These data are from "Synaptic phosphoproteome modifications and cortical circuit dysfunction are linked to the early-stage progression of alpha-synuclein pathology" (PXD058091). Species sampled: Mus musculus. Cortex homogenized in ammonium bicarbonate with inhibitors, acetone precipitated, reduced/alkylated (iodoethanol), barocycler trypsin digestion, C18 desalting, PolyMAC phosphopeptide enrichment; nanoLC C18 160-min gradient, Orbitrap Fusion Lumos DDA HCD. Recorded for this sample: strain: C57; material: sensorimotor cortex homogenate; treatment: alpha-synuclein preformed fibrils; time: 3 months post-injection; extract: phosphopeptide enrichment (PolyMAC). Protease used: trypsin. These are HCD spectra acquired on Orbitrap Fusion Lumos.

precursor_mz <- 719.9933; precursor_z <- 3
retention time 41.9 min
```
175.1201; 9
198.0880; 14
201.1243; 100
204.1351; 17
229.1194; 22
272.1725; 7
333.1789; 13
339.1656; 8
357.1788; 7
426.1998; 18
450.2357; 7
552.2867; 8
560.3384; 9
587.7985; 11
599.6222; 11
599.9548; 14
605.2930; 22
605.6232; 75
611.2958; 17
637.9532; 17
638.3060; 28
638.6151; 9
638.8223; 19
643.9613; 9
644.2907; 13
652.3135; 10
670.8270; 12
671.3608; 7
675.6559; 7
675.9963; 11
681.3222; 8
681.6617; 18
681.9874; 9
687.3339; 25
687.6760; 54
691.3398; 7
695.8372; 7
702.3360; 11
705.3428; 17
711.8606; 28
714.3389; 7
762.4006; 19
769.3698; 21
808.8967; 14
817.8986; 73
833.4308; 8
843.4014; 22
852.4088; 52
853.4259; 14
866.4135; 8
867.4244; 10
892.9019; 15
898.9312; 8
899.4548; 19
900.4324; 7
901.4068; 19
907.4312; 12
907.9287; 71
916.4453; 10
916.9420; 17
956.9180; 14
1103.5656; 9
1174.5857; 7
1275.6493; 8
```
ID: DLQS[+79.9663]PDFTAGFHSDKVEGK
Conf.: 99%
Modified residues: phosphorylation on S4
Formula: C91H137N24O35P
Theoretical neutral mass: 2156.9416 Da
Precursor mass error: +7.6 ppm
Share of listed intensity explained: 48%
Bond coverage: 13 of 18
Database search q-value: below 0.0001
Source protein: Inhibitor of Bruton tyrosine kinase (Ibtk, Q6ZPR6)
Location: 1043-1061
Order not shown by the fragments: D1-L2, G10-F11, S13-D14, K15-V16, G18-K19
Peak assignments:
201.12	a2
204.14	y2
229.12	b2
333.18	y3
339.17	b3-H2O
357.18	b3
426.20	b4-H3PO4
450.24	y8++
552.29	y10++
560.34	y5
587.80	y11++
687.33	p-H3PO4+++
711.86	y13++
762.40	y7
769.37	y14++
808.90	y15-H2O++
817.90	y15++
852.41	y16-H3PO4++
892.90	y16-NH3++
899.45	y8
901.41	y16++
916.45	y17-H3PO4++
916.94	y17-H3PO4++ M+1
956.92	y17-NH3++
1103.57	y10
1174.59	y11
1275.65	y12